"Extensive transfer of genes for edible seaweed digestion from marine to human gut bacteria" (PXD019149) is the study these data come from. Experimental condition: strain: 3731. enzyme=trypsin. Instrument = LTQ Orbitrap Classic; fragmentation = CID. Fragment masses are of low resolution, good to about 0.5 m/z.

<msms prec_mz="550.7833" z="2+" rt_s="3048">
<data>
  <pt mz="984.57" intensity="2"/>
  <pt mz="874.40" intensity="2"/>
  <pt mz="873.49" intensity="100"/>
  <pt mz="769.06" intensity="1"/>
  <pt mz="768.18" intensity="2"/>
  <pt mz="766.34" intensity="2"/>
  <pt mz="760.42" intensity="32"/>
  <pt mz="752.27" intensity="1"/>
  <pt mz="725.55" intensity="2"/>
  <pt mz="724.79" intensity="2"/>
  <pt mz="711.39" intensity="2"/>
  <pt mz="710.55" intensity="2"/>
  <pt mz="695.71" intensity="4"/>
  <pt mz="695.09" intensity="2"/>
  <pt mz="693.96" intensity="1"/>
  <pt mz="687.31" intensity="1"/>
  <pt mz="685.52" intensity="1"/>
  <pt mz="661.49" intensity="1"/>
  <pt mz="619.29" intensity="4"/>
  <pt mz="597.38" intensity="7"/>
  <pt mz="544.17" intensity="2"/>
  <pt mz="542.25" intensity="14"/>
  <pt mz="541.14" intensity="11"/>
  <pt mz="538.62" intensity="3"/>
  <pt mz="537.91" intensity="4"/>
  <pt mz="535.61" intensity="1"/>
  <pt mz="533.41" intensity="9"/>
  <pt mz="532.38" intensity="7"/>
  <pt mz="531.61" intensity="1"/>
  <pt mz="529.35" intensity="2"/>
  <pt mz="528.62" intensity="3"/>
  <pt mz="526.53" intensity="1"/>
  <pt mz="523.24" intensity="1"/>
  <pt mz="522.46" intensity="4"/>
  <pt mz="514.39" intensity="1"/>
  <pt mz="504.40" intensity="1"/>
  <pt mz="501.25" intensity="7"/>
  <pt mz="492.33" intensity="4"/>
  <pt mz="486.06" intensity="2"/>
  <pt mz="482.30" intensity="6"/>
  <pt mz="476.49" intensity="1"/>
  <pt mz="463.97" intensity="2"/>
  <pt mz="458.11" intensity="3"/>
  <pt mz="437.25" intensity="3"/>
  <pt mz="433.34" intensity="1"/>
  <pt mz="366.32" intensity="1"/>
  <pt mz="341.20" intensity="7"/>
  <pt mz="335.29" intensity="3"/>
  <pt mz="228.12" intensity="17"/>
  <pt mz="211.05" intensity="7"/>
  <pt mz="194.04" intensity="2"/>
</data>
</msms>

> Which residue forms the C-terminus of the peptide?
Lysine (K).

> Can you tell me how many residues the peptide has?
9 residues.

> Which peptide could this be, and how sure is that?
VQLYDFSTK
Estimated probability: 99%
Close rivals: none in contention

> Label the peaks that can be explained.
mz,ion
211.05,b(2)-NH3
228.12,b(2)
335.29,y(3)
341.20,b(3)
437.25,y(7)++
482.30,y(4)
501.25,y(8)++
597.38,y(5)
619.29,b(5)
760.42,y(6)
873.49,y(7)
874.40,y(7) isotope

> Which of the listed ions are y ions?
y3, y4, y5, y6, y7 and y8.

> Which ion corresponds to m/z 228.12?
That peak, m/z 228.12, is b(2): the first 2 residues (VQ), charge 1+.

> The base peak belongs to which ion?
That peak, m/z 873.49, is y(7): the last 7 residues (LYDFSTK), charge 1+.

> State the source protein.
DUF4292 domain-containing protein (K0H07_27700, A0AAW4ZB31), residues 156 to 164; it is shared, with other genes numbering 7.